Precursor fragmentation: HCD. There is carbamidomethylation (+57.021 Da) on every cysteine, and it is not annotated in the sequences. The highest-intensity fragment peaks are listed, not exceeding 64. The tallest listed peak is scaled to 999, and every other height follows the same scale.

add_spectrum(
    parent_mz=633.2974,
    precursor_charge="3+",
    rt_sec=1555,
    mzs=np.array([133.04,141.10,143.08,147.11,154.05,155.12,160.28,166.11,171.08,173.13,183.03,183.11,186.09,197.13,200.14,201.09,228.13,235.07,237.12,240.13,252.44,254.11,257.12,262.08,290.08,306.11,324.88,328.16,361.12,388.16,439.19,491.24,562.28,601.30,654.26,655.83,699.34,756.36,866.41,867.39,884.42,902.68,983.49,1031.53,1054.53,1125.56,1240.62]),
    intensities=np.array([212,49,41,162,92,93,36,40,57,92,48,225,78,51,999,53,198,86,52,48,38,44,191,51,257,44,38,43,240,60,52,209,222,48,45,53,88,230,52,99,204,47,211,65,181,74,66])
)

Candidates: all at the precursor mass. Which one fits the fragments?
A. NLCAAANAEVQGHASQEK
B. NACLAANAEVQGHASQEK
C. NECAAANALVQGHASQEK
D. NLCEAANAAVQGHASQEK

Answer: D
The matched b and y ions number 9 for A, 8 for B, 7 for C and 12 for D.

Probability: 0.99
Ions assigned:
y1: 147.11
y4: 491.24
y5: 562.28
y6: 699.34
y7: 756.36
y8: 884.42
y9: 983.49
y10: 1054.53
y11: 1125.56
y13^2: 655.83
b2: 228.13
b3: 388.16
y4-18^2: 237.12
y8-18: 866.41
y8-17: 867.39
a2: 200.14
int. AA: 143.08
int. AN: 186.09
int. EA: 201.09
int. AAN: 257.12
int. CE-28: 262.08
int. CE: 290.08
int. AANA: 328.16
int. CEA: 361.12
Imm-C(cam): 133.04